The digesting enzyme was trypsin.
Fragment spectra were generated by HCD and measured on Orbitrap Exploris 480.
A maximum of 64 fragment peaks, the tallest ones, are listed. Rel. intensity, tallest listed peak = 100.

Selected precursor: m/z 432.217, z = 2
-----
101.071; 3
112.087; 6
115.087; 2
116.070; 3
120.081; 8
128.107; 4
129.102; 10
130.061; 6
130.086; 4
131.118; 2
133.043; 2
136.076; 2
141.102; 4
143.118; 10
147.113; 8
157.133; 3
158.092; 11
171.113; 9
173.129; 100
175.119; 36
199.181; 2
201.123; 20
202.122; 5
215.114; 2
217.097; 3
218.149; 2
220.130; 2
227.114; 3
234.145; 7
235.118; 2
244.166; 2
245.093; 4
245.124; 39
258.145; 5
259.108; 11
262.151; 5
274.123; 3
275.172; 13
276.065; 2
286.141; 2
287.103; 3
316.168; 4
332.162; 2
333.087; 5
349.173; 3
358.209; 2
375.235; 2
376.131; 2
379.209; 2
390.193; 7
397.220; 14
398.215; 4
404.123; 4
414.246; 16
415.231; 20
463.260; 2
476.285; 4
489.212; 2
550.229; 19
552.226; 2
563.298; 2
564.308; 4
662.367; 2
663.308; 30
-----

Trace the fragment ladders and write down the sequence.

A precursor at m/z 432.217 with charge 2+ means a neutral mass of 862.419 Da.

In the y series, reading runs from the C-terminus and begins at water plus a proton (19.018):
y1 147.113: +128.095 = K
y2 218.149: +71.036 = A
y3 275.172: +57.023 = G
y4 390.193: +115.021 = D
y5 550.229: +160.036 = C(+57.02)
y6 663.308: +113.079 = L/I
The whole peptide (MH+) lies 200.12 above the last y ion, matching a gap (could be L/I + S, or T + V, in either order)

These steps get as far as {200.12}LC[Carbamidomethyl]DGAK, leaving the gaps open. L stands for leucine or isoleucine, which have the same mass.

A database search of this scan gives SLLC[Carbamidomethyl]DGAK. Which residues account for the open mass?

SL weighs 200.116, for the gap of 200.12.
Total: 862.422 Da calculated, 862.419 Da from the precursor.

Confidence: 0.99
What each peak is: y1-H2O+ = 129.10 | y1-NH3+ = 130.09 | imm. C(cam) = 133.04 | y1+ = 147.11 | a2+ = 173.13 | b2+ = 201.12 | y2+ = 218.15 | y3-NH3+ = 258.15 | int LC[Carbamidomethyl] = 274.12 | y3+ = 275.17 | int C[Carbamidomethyl]D = 276.07 | y6++ = 332.16 | int C[Carbamidomethyl]DG = 333.09 | y4+ = 390.19 | int C[Carbamidomethyl]DGA = 404.12 | y5+ = 550.23 | y6+ = 663.31